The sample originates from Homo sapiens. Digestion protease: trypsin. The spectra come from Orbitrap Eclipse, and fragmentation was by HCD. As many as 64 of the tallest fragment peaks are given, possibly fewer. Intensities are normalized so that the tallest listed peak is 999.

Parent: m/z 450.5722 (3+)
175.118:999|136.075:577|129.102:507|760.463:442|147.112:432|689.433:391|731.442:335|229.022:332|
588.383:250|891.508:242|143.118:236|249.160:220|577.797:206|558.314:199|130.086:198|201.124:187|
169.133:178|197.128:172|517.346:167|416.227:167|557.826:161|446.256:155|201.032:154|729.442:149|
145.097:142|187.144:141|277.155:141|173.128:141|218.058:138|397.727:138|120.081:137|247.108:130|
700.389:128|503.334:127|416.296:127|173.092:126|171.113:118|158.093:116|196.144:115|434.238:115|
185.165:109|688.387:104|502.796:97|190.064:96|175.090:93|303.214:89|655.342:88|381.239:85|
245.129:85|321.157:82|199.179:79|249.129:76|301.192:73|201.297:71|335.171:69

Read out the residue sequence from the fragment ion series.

The precursor is at m/z 450.5722, its charge is 3+, and its neutral mass is 1348.695 Da.

From the C-terminus, the y series, with water plus one proton (19.018) as its origin:
y1 175.118: +156.100 = R
y2 303.214: +128.096 = K
y3 416.296: +113.082 = L/I
y4 517.346: +101.050 = T
y5 588.383: +71.037 = A
y6 689.433: +101.050 = T
y7 760.463: +71.030 = A
y8 891.508: +131.045 = M
MH+ exceeds the last y ion by 458.19, corresponding to residues left unassigned

The steps fix [gap 458.19]MATATLKR, where a mass stands for residues that they leave open. Read L as L or I.

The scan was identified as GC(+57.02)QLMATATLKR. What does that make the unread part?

458.19 Da is GC(+57.02)QL, whose residues add up to 458.195.
Peptide mass: 1348.696 Da (calculated).

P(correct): 99%
Fragment ions: 158.093 -> y1-NH3; 175.118 -> y1; 190.064 -> a2; 218.058 -> b2; 303.214 -> y2; 416.296 -> y3; 446.256 -> y8 2+; 502.796 -> y9 2+; 517.346 -> y4; 557.826 -> y10-H2O 2+; 558.314 -> y10-NH3 2+; 588.383 -> y5; 689.433 -> y6; 760.463 -> y7; 891.508 -> y8